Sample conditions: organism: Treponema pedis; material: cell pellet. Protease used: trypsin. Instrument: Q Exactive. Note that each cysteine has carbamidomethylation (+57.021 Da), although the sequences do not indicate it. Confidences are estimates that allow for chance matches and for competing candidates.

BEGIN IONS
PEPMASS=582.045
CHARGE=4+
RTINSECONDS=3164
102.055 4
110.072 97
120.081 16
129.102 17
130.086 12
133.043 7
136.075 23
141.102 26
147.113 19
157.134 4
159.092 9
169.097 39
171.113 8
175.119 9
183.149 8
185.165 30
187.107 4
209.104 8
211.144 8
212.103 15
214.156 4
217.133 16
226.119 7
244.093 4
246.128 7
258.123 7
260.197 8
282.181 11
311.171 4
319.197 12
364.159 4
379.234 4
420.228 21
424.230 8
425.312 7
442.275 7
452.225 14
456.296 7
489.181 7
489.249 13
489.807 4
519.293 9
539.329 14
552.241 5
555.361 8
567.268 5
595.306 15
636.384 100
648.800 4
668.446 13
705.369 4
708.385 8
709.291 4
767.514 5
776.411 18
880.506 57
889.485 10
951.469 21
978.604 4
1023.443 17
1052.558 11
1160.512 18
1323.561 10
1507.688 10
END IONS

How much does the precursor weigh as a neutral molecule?
Neutral mass: 2324.151 Da; formula: (m/z − 1.00728) × 4.

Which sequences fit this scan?
IGSVAHPM[+15.9949]TPEHYIAWVCLK, 99%

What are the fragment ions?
{"imm(E)": 102.055, "imm(H)": 110.072, "y1-H2O": 129.102, "y1-NH3": 130.086, "imm(C(cam))": 133.043, "imm(Y)": 136.075, "y1": 147.113, "imm(W)": 159.092, "b2": 171.113, "y2": 260.197, "internal-PEH": 364.159, "y3": 420.228, "y4": 519.293, "y9++": 595.306, "y5": 705.369, "y6": 776.411, "y7": 889.485, "y8": 1052.558}

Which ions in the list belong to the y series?
y1, y2, y3, y4, y5, y6, y7, y8 and y9.

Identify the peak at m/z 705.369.
Ion y5 is the peak at m/z 705.369: the last 5 residues (WVCLK), charge 1+.

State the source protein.
Desulfoferrodoxin/neelaredoxin (TPE_0071, S6A7S0, Treponema pedis), residues 65 to 84.